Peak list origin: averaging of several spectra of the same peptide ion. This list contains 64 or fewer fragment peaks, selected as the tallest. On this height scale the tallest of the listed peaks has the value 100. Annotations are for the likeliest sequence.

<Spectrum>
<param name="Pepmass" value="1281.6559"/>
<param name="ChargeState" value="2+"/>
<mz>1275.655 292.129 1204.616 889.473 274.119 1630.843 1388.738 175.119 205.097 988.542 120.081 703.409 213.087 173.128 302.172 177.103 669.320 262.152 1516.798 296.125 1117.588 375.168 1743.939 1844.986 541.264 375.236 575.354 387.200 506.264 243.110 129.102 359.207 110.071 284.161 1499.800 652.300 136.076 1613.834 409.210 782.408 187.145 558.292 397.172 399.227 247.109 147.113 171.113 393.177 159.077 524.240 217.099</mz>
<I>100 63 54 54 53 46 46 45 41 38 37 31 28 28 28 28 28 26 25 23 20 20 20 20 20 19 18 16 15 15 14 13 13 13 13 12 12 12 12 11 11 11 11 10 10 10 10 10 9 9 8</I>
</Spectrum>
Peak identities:
y1 +R	175.119
y2 +S	262.152
y3 +I	375.236
y5 +SI	575.354
y6 +Q	703.409
y8 +GE	889.473
y9 +V	988.542
y10 +E	1117.588
y11 +S	1204.616
y12 +A	1275.655
y13 +I	1388.738
y14 +Q	1516.798
y15 +N	1630.843
y16 +L	1743.939
y17 +T	1844.986
b2 +GF	205.097
b3 +S	292.129
b5 +IT	506.264
b3-H2O	274.119
b4-H2O	387.200
a2	177.103
int AS	159.077
int PD	213.087
int NQ	243.110
int SIT-H2O	284.161
int SIT	302.172
int SITP	399.227
int PDTLN	541.264
int PDTLNQ	669.320
imm F	120.081
Leading candidate: GFSITPDTLNQIASEVGEQSIISR
How sure: 99%
Modifications: none
Explained intensity: 78%
Protein match: Peptide transporter CstA (cstA, P15078)
Organism: Escherichia coli
Order taken from the database: G1-F2, I4-T5, P6-D7, G17-E18, S20-I21

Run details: The sample under study is from Escherichia coli. Precursors were fragmented using HCD.